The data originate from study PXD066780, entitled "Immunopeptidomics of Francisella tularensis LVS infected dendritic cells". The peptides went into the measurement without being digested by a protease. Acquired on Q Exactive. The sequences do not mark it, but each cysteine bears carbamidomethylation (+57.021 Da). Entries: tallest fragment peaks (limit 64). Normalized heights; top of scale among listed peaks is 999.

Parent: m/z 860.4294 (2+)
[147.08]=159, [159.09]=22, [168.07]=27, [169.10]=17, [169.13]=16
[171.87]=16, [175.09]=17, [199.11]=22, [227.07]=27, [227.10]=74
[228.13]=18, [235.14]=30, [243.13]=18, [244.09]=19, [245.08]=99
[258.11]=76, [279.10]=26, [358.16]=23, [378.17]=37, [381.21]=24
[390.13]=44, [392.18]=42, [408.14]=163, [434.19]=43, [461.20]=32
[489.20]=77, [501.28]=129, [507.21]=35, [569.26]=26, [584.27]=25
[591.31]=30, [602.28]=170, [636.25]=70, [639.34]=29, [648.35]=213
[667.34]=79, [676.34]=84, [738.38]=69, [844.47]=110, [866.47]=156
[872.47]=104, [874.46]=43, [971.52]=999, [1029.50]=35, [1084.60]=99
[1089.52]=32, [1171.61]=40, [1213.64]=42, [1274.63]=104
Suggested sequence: EDYVELPPSVSQAAKS
Probability correct: 90%
Elemental formula: C75H118N18O28; Monoisotopic mass: 1718.8363 Da; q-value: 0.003; Protein's organism: Mus musculus; Stretches of unproven order: E1-D2, P8-V10, S11-S16
Peak labels:
m/z 227.07: b2-H2O+
m/z 243.13: int EL
m/z 245.08: b2+
m/z 279.10: int DY
m/z 378.17: int DYV
m/z 381.21: int PPSV
m/z 390.13: b3-H2O+
m/z 392.18: int YVE
m/z 408.14: b3+
m/z 489.20: b4-H2O+
m/z 507.21: b4+
m/z 591.31: y6+
m/z 636.25: b5+
m/z 648.35: y13-NH3++
m/z 874.46: y9+
m/z 971.52: y10+
m/z 1084.60: y11+
m/z 1213.64: y12+